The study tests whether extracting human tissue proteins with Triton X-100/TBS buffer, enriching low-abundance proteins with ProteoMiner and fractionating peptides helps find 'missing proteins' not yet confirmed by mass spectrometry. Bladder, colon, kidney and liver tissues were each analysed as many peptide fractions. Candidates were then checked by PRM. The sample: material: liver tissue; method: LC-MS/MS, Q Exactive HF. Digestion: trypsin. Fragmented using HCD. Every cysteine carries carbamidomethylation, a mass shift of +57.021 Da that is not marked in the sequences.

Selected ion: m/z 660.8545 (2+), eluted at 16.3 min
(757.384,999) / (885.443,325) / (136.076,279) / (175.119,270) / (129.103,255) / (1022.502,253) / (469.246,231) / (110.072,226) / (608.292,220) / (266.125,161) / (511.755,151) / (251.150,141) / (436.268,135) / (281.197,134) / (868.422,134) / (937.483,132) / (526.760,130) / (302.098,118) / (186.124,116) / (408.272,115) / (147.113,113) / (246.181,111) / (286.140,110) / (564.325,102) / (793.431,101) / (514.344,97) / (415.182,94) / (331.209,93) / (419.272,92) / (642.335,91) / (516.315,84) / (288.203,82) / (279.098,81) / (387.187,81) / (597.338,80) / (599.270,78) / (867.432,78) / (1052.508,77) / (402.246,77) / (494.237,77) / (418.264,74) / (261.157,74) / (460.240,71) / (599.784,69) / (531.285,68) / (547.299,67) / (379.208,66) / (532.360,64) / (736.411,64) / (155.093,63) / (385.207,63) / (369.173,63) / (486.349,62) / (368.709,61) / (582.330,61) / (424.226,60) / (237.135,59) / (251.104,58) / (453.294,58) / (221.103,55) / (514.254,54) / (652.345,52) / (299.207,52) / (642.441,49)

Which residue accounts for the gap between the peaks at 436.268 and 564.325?
The peaks are 128.057 apart, matching glutamine (Q) with residue mass 128.059.

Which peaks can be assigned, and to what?
y1 (175.12) | y3 (402.25) | y4 (531.29) | y6 (757.38) | y7 (885.44) | y8 (1022.50) | y8++ (511.76) | b2 (186.12) | b3 (299.21) | b4 (436.27) | b5 (564.33) | b8++ (460.24) | y7-H2O (867.43) | y7-NH3 (868.42) | b3-H2O (281.20) | b5-NH3 (547.30) | a4 (408.27) | precursor-NH3++ (652.35) | internal LH (251.15) | internal HQ (266.13) | internal LHQ (379.21) | imm H (110.07)

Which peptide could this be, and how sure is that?
GKLHQPEEVQR
Match probability: 0.99
Also possible: none in contention

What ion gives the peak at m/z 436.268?
Ion: b4. m/z: 436.268. Corresponds to the first 4 residues (GKLH), charge 1+.